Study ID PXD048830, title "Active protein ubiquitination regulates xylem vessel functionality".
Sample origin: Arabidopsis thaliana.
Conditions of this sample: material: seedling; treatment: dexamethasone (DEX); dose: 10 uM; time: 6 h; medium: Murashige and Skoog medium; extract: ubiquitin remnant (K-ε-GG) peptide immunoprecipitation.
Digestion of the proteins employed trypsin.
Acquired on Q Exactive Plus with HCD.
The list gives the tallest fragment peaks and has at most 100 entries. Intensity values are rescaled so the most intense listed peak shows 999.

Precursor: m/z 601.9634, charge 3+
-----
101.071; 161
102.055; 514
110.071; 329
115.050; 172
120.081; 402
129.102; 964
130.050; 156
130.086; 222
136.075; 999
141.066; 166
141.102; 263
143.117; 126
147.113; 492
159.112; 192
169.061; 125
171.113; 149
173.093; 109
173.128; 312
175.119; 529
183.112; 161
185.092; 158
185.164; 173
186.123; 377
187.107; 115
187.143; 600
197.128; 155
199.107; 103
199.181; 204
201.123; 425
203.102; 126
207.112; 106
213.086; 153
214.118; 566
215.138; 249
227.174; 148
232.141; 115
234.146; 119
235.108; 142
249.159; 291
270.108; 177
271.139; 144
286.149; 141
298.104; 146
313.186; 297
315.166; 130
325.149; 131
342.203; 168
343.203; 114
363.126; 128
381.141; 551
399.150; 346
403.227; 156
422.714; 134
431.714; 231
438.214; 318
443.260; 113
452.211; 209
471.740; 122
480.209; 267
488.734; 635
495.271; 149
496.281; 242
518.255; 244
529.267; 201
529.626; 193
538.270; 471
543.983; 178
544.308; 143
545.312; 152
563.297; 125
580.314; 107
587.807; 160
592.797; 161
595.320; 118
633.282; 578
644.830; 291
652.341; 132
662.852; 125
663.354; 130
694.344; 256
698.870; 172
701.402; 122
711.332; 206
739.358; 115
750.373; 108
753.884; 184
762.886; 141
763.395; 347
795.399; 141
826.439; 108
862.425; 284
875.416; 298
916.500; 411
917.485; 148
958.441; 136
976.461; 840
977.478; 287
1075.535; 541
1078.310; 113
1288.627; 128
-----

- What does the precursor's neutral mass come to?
  Take the m/z, subtract 1.00728, multiply what remains by 3, and you get 1802.868 Da.

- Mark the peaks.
  175.119 [y1 +R]; 403.227 [y3 +VE]; 518.255 [y4 +D]; 633.282 [y5 +D]; 875.416 [y6 +K[GG]]; 438.214 [y6++]; 976.461 [y7 +T]; 488.734 [y7++]; 1075.535 [y8 +V]; 538.270 [y8++]; 587.807 [y9++ +V]; 1288.627 [y10 +N]; 644.830 [y10++]; 286.149 [y2-H2O]; 958.441 [y7-H2O]; 529.267 [y8-H2O++]; 169.061 [b2-H2O]; 298.104 [b3-H2O]; 399.150 [b4-H2O]; 711.332 [b7-H2O]; 102.055 [a1]; 313.186 [int. VNV]; 315.166 [int. TVN]; 443.260 [int. VTK[GG]]

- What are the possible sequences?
  EGETVNVVTK[GG]DDVER [0.99]

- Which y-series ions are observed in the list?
  y1, y3, y4, y5, y6, y7, y8, y9 and y10.

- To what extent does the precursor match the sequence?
  Against the calculated m/z of 601.9622, the error is +2.1 ppm.

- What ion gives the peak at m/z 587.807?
  The identity of the m/z 587.807 peak is y9++: the last 9 residues (VVTKDDVER), charge 2+.

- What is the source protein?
  Inosine-5'-monophosphate dehydrogenase 2 (At1g16350, Q9SA34), residues 202 to 216; number of other genes with the same peptide: 1.